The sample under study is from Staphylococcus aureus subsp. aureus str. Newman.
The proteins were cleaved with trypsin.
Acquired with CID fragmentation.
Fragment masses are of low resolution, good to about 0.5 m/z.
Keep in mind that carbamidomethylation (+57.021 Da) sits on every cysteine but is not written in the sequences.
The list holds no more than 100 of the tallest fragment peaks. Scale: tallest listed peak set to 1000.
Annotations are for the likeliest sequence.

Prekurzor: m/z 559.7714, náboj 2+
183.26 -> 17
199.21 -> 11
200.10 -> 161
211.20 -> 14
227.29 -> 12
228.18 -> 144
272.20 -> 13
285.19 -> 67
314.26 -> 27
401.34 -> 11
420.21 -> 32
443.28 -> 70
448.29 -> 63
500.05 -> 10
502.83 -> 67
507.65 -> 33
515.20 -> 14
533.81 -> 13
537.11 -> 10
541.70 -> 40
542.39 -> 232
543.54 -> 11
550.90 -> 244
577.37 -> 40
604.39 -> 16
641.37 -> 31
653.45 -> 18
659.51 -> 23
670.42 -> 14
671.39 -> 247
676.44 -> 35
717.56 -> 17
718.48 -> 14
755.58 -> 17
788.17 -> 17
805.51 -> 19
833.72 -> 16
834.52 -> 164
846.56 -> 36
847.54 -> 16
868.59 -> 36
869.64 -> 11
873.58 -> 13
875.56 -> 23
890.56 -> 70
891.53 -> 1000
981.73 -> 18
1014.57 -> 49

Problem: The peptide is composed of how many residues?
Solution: 9 residues.

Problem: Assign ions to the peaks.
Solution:
y2 +ER[Label:13C(6)15N(4)]: 314.26
y3 +E: 443.28
y4 +V: 542.39
y5 +E: 671.39
y6 +Y: 834.52
y7 +G: 891.53
y8^2 +L: 502.83
b2 +NL: 228.18
b3 +G: 285.19
b4 +Y: 448.29
b5 +E: 577.37
b6 +V: 676.44
b7 +E: 805.51
b6-17: 659.51
a2: 200.10
precursor-18^2: 550.90
y4 13C: 543.54

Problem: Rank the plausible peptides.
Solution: {"NLGYEVEER[Label:13C(6)15N(4)]": "secure, 99%"}

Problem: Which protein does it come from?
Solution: Probable branched-chain-amino-acid aminotransferase (ilvE, P63512), residues 270 to 278.